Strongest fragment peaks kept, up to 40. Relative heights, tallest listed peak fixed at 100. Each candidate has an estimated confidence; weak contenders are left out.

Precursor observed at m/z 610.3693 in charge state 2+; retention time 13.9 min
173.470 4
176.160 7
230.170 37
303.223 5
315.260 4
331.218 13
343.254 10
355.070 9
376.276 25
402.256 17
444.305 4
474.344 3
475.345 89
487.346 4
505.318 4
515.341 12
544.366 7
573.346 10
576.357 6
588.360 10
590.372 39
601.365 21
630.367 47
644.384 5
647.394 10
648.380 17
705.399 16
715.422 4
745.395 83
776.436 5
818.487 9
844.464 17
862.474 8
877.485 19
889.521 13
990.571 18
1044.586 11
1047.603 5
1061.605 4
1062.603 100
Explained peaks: cleaved tag at 230.17; a1 at 315.26; b1 at 343.25; y1 at 376.28; b2 at 444.31; y2 at 505.32; b3 at 573.35; y3 at 576.36; parent-H2O++ at 601.37; y4-NH3 at 630.37; b4 at 644.38; y4 at 647.39; b5 at 715.42; y5 at 776.44; b6 at 844.46; y6 at 877.49
Peptide call: (+229.16)-LTEAAEK(+229.16) (confidence 0.99)
Mods: a TMT 6/10/11-plex tag on the N-terminus and a TMT 6/10/11-plex tag on K7
Elemental formula: C48[13C]8H96N10[15N]2O17
Calculated mass: 1218.7225 Da
Cleavages seen: 6 of 6
Measured neutral mass: 1218.724 Da
Order not fixed by the main ion series: none

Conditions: The origin of the sample is Chlamydomonas reinhardtii. Recorded for this sample: material: extracellular vesicles from culture medium. Proteolytic enzyme: trypsin. The peptide ions were fragmented by HCD; the mass spectrometer was Orbitrap Fusion.